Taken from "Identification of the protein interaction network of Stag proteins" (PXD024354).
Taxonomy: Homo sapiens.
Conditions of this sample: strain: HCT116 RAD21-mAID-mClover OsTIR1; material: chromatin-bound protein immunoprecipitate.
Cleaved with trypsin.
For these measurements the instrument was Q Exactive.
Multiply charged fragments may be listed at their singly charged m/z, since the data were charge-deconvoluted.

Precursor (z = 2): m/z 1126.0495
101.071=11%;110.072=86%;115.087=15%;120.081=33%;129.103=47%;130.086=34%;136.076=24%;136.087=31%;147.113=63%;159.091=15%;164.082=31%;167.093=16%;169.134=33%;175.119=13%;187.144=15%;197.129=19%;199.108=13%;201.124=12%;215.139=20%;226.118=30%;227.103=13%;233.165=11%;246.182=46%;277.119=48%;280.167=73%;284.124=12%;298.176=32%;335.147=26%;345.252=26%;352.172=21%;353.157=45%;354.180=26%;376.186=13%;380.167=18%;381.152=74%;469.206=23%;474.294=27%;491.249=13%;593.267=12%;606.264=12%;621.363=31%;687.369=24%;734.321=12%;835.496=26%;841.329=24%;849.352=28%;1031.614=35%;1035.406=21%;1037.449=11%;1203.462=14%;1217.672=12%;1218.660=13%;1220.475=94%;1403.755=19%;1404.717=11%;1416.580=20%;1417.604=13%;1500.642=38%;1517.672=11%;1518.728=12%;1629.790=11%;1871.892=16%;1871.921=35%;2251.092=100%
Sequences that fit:
1) AN[+0.9840]GHPQQNGEGEPVTLFEVVK, 0.80
2) ANGHPQ[+0.9840]QNGEGEPVTLFEVVK, 0.15
Too few site-determining ions to place the modification firmly.
Organism: Homo sapiens
Fragment ions, assuming the first:
immonium Q 101.071
immonium H 110.072
immonium F 120.081
y1-H2O+ 129.103
y1-NH3+ 130.086
y1+ 147.113
y2+ 246.182
internal PVT-H2O 280.167
internal GEP 284.124
internal PVT 298.176
y3+ 345.252
a4+ 353.157
internal PQQ 354.180
internal FEV 376.186
b4+ 381.152
y4+ 474.294
internal TLFE 491.249
b6+ 606.264
y5+ 621.363
internal PVTLFE 687.369
b7+ 734.321
y7+ 835.496
y9+ 1031.614
b12-NH3+ 1203.462
y11+ 1217.672
y13+ 1403.755
b15-NH3+ 1500.642
b15+ 1517.672
precursor+ 2251.092